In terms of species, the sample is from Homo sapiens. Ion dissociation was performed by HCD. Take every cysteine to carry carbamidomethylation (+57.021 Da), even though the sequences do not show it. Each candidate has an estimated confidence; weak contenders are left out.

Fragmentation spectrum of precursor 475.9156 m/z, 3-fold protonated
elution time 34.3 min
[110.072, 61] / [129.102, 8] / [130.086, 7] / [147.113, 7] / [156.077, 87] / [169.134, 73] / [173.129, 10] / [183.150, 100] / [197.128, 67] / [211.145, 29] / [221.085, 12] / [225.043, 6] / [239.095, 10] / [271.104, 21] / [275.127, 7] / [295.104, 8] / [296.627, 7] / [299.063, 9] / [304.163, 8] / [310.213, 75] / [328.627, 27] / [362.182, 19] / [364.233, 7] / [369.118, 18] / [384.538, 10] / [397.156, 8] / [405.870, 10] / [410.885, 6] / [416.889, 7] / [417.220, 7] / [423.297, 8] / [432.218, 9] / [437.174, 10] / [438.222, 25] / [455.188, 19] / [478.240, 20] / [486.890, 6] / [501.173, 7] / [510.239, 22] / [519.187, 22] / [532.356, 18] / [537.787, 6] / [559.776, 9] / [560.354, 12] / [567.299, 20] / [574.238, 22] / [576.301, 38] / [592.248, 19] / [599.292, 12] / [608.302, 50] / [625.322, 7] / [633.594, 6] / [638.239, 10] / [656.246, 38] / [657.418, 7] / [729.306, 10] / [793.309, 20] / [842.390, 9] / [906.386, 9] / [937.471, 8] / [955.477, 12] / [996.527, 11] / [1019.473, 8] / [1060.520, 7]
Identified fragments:
156.077 y1 +H
271.104 y2 +D
519.187 y4 +TM[Oxidation]
656.246 y5 +H
328.627 y5^2
793.309 y6 +H
397.156 y6^2
906.386 y7 +L
1019.473 y8 +L
510.239 y8^2
559.776 y9^2 +V
608.302 y10^2 +P
405.870 y10^3
438.222 y11^3 +P
211.145 b2 +LP
455.188 y4-CH4SO
501.173 y4-H2O
592.248 y5-CH4SO
638.239 y5-H2O
296.627 y5-CH4SO^2
729.306 y6-CH4SO
842.390 y7-CH4SO
955.477 y8-CH4SO
478.240 y8-CH4SO^2
576.301 y10-CH4SO^2
599.292 y10-H2O^2
183.150 a2
169.134 int. PV-CO
197.128 int. PV
275.127 int. HH
310.213 int. PVL
364.233 int. LLH
423.297 int. PVLL
560.354 int. PVLLH
110.072 H immonium
What it could be:
* LPPVLLHHTM[Oxidation]DH: 0.99
PTMs: oxidation on M10; Formula: C64H100N18O17S; Protein's organism: Homo sapiens; Order not shown by the fragments: T9-M10